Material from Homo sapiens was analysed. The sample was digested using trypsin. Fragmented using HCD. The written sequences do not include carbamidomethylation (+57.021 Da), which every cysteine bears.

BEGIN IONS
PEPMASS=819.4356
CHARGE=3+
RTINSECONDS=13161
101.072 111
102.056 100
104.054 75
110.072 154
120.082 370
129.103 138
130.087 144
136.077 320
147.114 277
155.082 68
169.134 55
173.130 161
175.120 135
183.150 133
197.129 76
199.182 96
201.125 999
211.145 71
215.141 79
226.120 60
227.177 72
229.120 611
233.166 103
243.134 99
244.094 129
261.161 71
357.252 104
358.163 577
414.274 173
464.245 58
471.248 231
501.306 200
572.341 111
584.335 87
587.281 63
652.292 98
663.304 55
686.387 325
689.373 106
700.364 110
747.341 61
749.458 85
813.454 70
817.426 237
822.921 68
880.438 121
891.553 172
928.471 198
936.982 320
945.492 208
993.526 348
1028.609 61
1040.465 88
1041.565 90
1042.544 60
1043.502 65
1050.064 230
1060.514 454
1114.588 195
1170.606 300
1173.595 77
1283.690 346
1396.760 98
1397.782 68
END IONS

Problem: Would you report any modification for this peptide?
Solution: No reportable modification.

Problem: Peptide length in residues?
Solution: The peptide has 22 residues.

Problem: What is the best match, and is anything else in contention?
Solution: DLELLLDRSDLIDQMNASGPIK 0.99

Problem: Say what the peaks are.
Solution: 147.114 y1+; 357.252 y3+; 414.274 y4+; 501.306 y5+; 572.341 y6+; 686.387 y7+; 817.426 y8+; 945.492 y9+; 1060.514 y10+; 1173.595 y11+; 822.921 y15++; 880.438 y16++; 936.982 y17++; 993.526 y18++; 1050.064 y19++; 1114.588 y20++; 229.120 b2+; 358.163 b3+; 471.248 b4+; 584.335 b5+; 1170.606 b10+; 1283.690 b11+; 129.103 y1-H2O+; 130.087 y1-NH3+; 464.245 y9-H2O++; 201.125 a2+; 155.082 internal-GP; 183.150 internal-PI-CO; 199.182 internal-LL-CO; 211.145 internal-PI; 215.141 internal-LE-CO; 227.177 internal-LL; 243.134 internal-LE; 244.094 internal-DQ; 101.072 imm Q; 102.056 imm E; 104.054 imm M

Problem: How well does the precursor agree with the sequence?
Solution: Theory gives m/z 819.4282; the error is then +9.0 ppm.

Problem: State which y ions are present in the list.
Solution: y1, y3, y4, y5, y6, y7, y8, y9, y10, y11, y15, y16, y17, y18, y19 and y20.